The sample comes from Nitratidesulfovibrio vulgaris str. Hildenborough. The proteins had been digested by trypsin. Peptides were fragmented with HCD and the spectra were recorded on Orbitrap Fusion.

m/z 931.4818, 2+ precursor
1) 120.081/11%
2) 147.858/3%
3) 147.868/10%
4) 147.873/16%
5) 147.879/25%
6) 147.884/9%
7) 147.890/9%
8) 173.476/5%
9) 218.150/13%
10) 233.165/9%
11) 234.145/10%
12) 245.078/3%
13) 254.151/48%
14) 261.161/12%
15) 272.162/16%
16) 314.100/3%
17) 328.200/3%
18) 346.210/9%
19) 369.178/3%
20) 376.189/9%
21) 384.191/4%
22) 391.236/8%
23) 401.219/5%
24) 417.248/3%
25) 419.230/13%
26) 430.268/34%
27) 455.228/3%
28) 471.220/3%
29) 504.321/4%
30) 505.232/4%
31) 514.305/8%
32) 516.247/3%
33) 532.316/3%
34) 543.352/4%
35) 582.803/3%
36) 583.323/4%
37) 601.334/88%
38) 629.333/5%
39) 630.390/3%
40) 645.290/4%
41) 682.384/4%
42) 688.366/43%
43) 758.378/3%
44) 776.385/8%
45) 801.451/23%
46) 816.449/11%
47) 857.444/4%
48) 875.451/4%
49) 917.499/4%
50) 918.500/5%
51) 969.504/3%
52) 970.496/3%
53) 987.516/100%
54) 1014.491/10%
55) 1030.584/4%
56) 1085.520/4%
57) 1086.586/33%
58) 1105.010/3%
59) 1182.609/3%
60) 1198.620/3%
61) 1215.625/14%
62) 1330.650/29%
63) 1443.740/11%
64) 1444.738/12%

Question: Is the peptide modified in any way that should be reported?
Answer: No reportable modification.

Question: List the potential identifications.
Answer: GTLFLDEVGELSPSAQAK 99%

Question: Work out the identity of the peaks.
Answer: immonium F at 120.081; y(2) at 218.150; int LF-CO at 233.165; int DE at 245.078; b(3)-H2O at 254.151; int LF at 261.161; b(3) at 272.162; y(3)-H2O at 328.200; y(3) at 346.210; int FLD at 376.189; int PSAQ at 384.191; a(4) at 391.236; b(4)-H2O at 401.219; y(4) at 417.248; b(4) at 419.230; int PSAQA at 455.228; a(5) at 504.321; int FLDE at 505.232; b(5)-H2O at 514.305; b(5) at 532.316; y(6)-H2O at 583.323; y(6) at 601.334; b(6)-H2O at 629.333; y(7) at 688.366; b(7)-H2O at 758.378; b(7) at 776.385; y(8) at 801.451; b(8)-H2O at 857.444; b(8) at 875.451; y(10)-H2O at 969.504; y(10)-NH3 at 970.496; y(10) at 987.516; y(11) at 1086.586; y(12) at 1215.625; y(13) at 1330.650; y(14) at 1443.740; y(14) isotope at 1444.738

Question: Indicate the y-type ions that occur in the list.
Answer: y2, y3, y4, y6, y7, y8, y10, y11, y12, y13 and y14.

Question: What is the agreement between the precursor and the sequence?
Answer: Calculated m/z: 931.4807; error: +1.1 ppm.